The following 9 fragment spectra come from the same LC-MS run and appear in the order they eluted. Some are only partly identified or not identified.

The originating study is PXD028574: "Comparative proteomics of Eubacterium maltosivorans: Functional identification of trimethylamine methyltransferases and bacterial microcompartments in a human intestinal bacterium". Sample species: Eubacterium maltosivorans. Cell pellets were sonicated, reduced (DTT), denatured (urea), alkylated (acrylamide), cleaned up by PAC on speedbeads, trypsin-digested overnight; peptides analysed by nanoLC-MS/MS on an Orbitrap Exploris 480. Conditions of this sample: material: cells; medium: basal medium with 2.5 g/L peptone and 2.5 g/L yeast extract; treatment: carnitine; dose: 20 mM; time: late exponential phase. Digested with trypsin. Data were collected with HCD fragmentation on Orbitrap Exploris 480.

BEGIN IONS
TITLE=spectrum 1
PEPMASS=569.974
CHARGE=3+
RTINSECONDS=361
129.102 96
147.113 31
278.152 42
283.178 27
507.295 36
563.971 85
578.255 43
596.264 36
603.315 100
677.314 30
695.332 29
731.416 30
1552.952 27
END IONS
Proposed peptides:
1. ETEHVVPGKKPVEMK - 90%
Chemical formula: C75H126N20O23S | Backbone bonds with an ion: 6 of 14 | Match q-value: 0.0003 | Residues the ladder does not order: E1-V5, P7-K9, P11-E13
Fragment annotation: 129.10 -> y1-H2O; 147.11 -> y1; 278.15 -> y2; 283.18 -> int PGK; 507.30 -> y9 2+; 563.97 -> parent-H2O 3+; 578.26 -> b5-H2O; 596.26 -> b5; 603.32 -> y5; 677.31 -> b6-H2O; 695.33 -> b6; 731.42 -> y6

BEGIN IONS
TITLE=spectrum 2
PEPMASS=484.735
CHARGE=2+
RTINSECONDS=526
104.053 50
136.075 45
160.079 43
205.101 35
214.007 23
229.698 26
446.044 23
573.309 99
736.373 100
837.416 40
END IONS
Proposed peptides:
1. MTYGQVNR - 90%
Chemical formula: C40H65N13O13S | Backbone bonds with an ion: 3 of 7 | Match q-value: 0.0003 | Residues the ladder does not order: G4-R8
Fragment annotation: 104.05 -> imm. M; 136.08 -> imm. Y; 205.10 -> a2; 573.31 -> y5; 736.37 -> y6; 837.42 -> y7

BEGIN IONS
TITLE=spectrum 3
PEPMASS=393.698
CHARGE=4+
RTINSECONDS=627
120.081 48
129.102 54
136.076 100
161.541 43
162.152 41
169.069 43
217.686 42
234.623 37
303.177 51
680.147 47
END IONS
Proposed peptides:
1. KKYAEYEEDIQR - 60%
Fragment annotation: 129.10 -> b2 2+; 136.08 -> imm. Y; 303.18 -> y2

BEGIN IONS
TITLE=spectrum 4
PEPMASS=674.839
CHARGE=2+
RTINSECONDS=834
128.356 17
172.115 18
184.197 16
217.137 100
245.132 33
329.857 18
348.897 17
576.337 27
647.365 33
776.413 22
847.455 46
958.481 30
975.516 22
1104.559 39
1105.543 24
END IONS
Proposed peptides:
1. MIEQAEASGALTK - 90%
Chemical formula: C56H97N15O21S | Backbone bonds with an ion: 6 of 12 | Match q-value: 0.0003 | Residues the ladder does not order: M1-I2, S8-K13
Fragment annotation: 217.14 -> a2; 245.13 -> b2; 576.34 -> y6; 647.37 -> y7; 776.41 -> y8; 847.46 -> y9; 958.48 -> y10-NH3; 975.52 -> y10; 1104.56 -> y11

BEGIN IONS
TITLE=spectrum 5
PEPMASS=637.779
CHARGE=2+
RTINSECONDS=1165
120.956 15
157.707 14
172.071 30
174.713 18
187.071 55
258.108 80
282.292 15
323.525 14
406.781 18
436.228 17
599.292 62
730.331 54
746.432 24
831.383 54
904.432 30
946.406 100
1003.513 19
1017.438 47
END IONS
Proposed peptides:
1. ADAADTMYFNR - 99%
Chemical formula: C54H79N15O19S | Backbone bonds with an ion: 7 of 10 | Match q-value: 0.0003 | Residues the ladder does not order: A1-D2, F9-R11
Fragment annotation: 187.07 -> b2; 258.11 -> b3; 436.23 -> y3; 599.29 -> y4; 730.33 -> y5; 831.38 -> y6; 946.41 -> y7; 1017.44 -> y8

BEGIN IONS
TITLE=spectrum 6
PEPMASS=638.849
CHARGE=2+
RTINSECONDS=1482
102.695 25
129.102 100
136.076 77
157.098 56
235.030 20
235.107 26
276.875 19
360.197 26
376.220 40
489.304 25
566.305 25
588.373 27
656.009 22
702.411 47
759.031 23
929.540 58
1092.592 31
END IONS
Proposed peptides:
1. SPYNLNVLTQK - 99%
Chemical formula: C57H93N15O18 | Backbone bonds with an ion: 6 of 10 | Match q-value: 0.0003 | Residues the ladder does not order: S1-P2, N4-L5, T9-K11
Fragment annotation: 129.10 -> y1-H2O; 136.08 -> imm. Y; 157.10 -> a2; 376.22 -> y3; 489.30 -> y4; 588.37 -> y5; 702.41 -> y6; 929.54 -> y8; 1092.59 -> y9

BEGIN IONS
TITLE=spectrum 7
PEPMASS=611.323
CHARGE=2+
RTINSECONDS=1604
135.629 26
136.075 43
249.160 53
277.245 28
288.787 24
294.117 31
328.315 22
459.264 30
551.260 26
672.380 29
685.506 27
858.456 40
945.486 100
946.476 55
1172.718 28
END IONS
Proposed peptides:
1. LYSWNVNGIR - 90%
Chemical formula: C56H84N16O15 | Backbone bonds with an ion: 4 of 9 | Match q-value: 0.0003 | Residues the ladder does not order: L1-Y2, N5-V6, N7-R10
Fragment annotation: 136.08 -> imm. Y; 249.16 -> a2; 459.26 -> y4; 672.38 -> y6; 858.46 -> y7; 945.49 -> y8

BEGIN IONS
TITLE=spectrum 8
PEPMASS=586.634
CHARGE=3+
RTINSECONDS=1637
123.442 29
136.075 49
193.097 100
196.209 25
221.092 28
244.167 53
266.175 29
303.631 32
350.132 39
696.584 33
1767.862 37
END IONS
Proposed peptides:
1. GYEVQATMGHVIDLPK - 60%
Fragment annotation: 136.08 -> imm. Y; 193.10 -> a2; 221.09 -> b2; 244.17 -> y2; 350.13 -> b3

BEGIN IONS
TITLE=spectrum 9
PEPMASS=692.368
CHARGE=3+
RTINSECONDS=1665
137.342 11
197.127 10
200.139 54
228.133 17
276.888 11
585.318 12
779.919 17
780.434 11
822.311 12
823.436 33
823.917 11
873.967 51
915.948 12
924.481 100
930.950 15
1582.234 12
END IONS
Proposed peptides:
1. NLTTSLFEHGRIETTVTR - 90%
Chemical formula: C89H147N27O30 | Backbone bonds with an ion: 5 of 17 | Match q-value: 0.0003 | Residues the ladder does not order: N1-L2, L6-E8, H9-R18
Fragment annotation: 200.14 -> a2; 228.13 -> b2; 585.32 -> y10 2+; 779.92 -> y13 2+; 823.44 -> y14 2+; 873.97 -> y15 2+; 924.48 -> y16 2+